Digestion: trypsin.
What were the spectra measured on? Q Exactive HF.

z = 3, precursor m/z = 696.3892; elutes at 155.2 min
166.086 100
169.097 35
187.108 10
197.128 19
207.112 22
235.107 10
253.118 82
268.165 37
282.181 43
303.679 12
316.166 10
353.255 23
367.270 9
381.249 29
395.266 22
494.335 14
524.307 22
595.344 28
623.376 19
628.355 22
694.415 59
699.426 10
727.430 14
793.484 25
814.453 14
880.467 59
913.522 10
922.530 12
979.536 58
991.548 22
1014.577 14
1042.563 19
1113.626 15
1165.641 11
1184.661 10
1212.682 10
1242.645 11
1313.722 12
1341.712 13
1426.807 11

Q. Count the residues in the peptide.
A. 20 residues.

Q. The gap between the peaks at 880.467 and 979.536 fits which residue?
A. The peaks are 99.069 apart, matching valine (V) with residue mass 99.068.

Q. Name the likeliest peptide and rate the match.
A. VPAILEAVESVVGRPAFVSF
Match confidence: 99%
Next best: none close

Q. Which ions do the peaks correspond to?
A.
166.086	y1
169.097	int PA
187.108	int SV
197.128	b2
235.107	y2-18
253.118	y2
268.165	b3
282.181	int PAI
316.166	int PAF
353.255	a4
381.249	b4
395.266	int PAIL
494.335	b5
524.307	int PAILE
595.344	int PAILEA
623.376	b6
694.415	b7
793.484	b8
880.467	y8
922.530	b9
979.536	y9
991.548	b10-18
1165.641	y11